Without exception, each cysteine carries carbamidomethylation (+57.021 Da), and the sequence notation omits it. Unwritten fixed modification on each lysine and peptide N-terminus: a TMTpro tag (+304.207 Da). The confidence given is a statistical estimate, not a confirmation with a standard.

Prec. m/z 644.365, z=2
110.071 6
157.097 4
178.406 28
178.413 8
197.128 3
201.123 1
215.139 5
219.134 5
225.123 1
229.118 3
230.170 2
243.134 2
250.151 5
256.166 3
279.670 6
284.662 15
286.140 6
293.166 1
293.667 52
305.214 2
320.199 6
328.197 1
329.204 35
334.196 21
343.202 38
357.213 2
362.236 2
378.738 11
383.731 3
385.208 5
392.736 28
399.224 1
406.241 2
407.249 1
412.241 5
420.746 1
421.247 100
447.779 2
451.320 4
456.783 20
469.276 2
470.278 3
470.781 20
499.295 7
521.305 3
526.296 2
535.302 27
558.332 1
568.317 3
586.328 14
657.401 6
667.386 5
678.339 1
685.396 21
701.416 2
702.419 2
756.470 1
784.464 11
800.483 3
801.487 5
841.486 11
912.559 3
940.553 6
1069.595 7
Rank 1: GHSVVGVEIS (confident)
Mods: only the fixed ones; Molecular formula: C50[13C]7H95N13[15N]2O18; Monoisotopic mass: 1286.7155 Da; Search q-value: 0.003; Protein match: Thiopurine S-methyltransferase (TPMT, P51580); Position in protein: 83-92; Precursor neutral mass: 1286.715 Da; Peptide ends: one end was not made by the enzyme; Residues the ladder does not order: I9-S10
What each peak is: b6(2+) = 421.247 | b5(2+) = 392.736 | b8(2+) = 535.302 | b4 = 685.396 | b7(2+) = 470.781 | b3 = 586.328 | b6 = 841.486 | b5 = 784.464 | b8 = 1069.595 | b2 = 499.295 | internal GVE = 286.140 | b7 = 940.553 | immonium H = 110.071 | a4 = 657.401 | internal VGVE = 385.208 | y2 = 219.134 | internal EI-CO = 215.139 | b4-H2O = 667.386 | b6-H2O(2+) = 412.241 | internal VG = 157.097 | internal VE = 229.118 | internal VVG = 256.166 | b5-H2O(2+) = 383.731 | b3-H2O = 568.317 | a7 = 912.559 | tag ion = 305.214 | b1 = 362.236 | internal EI = 243.134 | b8-H2O(2+) = 526.296 | a5 = 756.470 | y2-H2O = 201.123 | internal GVEI = 399.224 | a3 = 558.332 | internal EI-H2O = 225.123

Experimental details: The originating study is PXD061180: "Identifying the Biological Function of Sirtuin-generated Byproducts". The biological source of the sample is Homo sapiens. Conditions of this sample: strain: HCT116; material: cell lysate; extract: soluble fraction after 48-58 °C heat gradient; multiplexed treatments: water control, O-acetyl-ADP-ribose, ADP-ribose, nicotinamide, NAD, AMP (1 mM each). Enzyme used for proteolysis: trypsin. Mass spectrometer Orbitrap Fusion Lumos, fragmentation HCD.